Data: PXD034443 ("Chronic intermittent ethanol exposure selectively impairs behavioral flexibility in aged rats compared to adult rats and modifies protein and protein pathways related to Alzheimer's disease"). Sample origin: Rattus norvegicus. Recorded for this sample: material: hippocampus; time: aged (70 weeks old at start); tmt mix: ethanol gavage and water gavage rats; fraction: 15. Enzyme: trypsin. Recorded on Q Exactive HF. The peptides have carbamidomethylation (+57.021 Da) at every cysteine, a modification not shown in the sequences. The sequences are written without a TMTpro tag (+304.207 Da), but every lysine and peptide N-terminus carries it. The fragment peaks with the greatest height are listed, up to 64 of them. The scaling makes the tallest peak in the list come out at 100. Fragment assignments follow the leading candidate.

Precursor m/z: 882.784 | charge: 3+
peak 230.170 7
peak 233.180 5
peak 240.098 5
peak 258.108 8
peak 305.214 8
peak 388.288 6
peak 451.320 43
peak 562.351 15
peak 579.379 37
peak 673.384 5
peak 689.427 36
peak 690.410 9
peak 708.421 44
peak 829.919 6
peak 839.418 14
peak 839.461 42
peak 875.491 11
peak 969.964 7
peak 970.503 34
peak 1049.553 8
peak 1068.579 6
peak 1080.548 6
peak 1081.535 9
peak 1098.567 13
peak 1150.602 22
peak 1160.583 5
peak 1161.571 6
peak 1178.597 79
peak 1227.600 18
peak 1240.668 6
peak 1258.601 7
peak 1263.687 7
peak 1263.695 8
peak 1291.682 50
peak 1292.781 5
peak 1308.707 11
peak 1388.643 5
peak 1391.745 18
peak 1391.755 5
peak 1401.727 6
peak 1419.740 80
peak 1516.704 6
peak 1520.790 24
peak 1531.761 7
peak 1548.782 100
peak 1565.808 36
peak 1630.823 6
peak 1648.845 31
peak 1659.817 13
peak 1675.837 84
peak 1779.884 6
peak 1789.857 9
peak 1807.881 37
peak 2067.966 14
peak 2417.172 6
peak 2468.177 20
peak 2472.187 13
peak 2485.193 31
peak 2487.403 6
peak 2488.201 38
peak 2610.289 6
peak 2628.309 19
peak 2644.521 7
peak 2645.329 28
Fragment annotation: y1 +K at 451.320; y2 +Q at 579.379; y3 +E at 708.421; y4 +M at 839.461; y5 +M at 970.503; y6 +Q at 1098.567; y7 +E at 1227.600; b3 +RLD at 689.427; b5 +GE at 875.491; b7 +SS at 1049.553; b8 +E at 1178.597; b9 +L at 1291.682; b10 +Q at 1419.740; b11 +E at 1548.782; b13 +QM at 1807.881; b14 2+ +M at 969.964; b15 +E at 2067.966; y2-NH3 at 562.351; y3-H2O at 690.410; y6-H2O at 1080.548; y6-NH3 at 1081.535; b8-H2O at 1160.583; b8-NH3 at 1161.571; b10-H2O at 1401.727; b11-NH3 at 1531.761; b12-NH3 at 1659.817; b12-H2O 2+ at 829.919; b13-H2O at 1789.857; a8 at 1150.602; a9 at 1263.687; a10 at 1391.745; a11 at 1520.790; a13 at 1779.884; QE-H2O internal at 240.098; QE internal at 258.108; cleaved tag at 305.214
Proposed peptide: RLDGESSELQEQMMEQK (high)
PTMs: only the fixed ones | Monoisotopic mass: 2645.3286 Da | Cleavages seen: 12 of 16 | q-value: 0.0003 | From protein: Myosin heavy chain 14 (Myh14, A0A8I6A9A3) | Position in protein: 1121-1137 | Taxon: Rattus norvegicus | Precursor neutral mass: 2645.330 Da